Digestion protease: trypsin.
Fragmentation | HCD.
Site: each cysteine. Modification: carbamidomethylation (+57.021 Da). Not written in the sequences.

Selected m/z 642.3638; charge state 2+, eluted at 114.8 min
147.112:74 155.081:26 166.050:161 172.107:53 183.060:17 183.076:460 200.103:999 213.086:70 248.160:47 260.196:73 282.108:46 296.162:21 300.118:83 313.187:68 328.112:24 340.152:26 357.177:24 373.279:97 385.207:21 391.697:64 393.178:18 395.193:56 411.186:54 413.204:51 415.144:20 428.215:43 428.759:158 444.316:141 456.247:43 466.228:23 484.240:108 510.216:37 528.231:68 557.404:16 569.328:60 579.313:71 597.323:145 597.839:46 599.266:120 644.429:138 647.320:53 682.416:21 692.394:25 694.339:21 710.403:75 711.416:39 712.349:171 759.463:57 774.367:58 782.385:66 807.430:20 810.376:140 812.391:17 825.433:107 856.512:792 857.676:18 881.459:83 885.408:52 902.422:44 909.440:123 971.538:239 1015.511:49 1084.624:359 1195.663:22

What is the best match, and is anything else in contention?
AQLDPDSIALLK
Match probability: 99%

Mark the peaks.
{"y1": 147.11, "a2": 172.11, "b2-NH3": 183.08, "b2": 200.10, "int DP": 213.09, "y2": 260.20, "int PDS-H2O": 282.11, "b3-NH3": 296.16, "int PDS": 300.12, "b3": 313.19, "int DPD": 328.11, "int QLD": 357.18, "y3": 373.28, "b4-NH3": 411.19, "int PDSI": 413.20, "int DPDS": 415.14, "b4": 428.22, "y8++": 428.76, "y4": 444.32, "int PDSIA": 484.24, "y5": 557.40, "int PDSIAL": 597.32, "y11-H2O++": 597.84, "y6": 644.43, "y7": 759.46, "y8": 856.51, "y9": 971.54, "y10": 1084.62, "y11-NH3": 1195.66}
Likely interfering peptide: VDREFYVLQSEFYTK/3 at m/z 641.99, with y2 248.16, y6 774.37, b6 810.38, y7 902.42, b7 909.44, y8 1015.51